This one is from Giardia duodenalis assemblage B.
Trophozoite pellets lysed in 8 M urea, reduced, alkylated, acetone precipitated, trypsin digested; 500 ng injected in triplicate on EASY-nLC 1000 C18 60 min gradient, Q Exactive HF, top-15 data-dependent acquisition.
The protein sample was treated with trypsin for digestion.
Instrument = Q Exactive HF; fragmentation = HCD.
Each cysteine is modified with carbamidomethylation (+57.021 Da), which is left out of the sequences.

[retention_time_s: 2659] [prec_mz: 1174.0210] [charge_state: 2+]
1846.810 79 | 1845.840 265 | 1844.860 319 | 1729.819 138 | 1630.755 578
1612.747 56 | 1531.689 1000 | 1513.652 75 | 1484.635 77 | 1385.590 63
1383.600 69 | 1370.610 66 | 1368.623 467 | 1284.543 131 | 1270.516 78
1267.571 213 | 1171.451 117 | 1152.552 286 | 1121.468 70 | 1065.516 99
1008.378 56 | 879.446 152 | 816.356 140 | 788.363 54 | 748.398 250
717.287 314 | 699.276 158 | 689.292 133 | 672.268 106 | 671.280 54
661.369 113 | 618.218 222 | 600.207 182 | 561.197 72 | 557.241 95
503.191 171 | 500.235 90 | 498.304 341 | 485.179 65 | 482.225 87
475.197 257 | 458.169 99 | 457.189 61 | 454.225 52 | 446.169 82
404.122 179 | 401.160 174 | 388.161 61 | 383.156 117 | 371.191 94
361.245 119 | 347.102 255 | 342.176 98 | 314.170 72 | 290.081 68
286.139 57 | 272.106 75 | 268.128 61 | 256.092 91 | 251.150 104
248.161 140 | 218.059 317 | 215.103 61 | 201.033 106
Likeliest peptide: GCEGVDVVYTDSWMSYHITK
Confidence: 99%
Other possibilities: nothing close
PTMs: only the fixed ones; Formula: C103H151N25O34S2; Monoisotopic mass: 2346.0297 Da; Precursor error: -0.9 ppm; Share of listed intensity explained: 75%
Peaks accounted for: 215.10 int VD, 218.06 b2, 248.16 y2, 251.15 int HI, 268.13 int EGV-H2O, 286.14 int EGV, 290.08 int CE, 314.17 int VDV, 347.10 b3, 361.25 y3, 371.19 int GVDV, 388.16 int SYH, 404.12 b4, 446.17 int CEGV, 475.20 a5, 485.18 b5-H2O, 498.30 y4, 503.19 b5, 600.21 b6-H2O, 618.22 b6, 661.37 y5, 689.29 a7, 699.28 b7-H2O, 717.29 b7, 748.40 y6, 788.36 a8, 816.36 b8, 879.45 y7, 1065.52 y8, 1152.55 y9, 1267.57 y10, 1368.62 y11, 1531.69 y12, 1612.75 y13-H2O, 1630.76 y13, 1729.82 y14, 1844.86 y15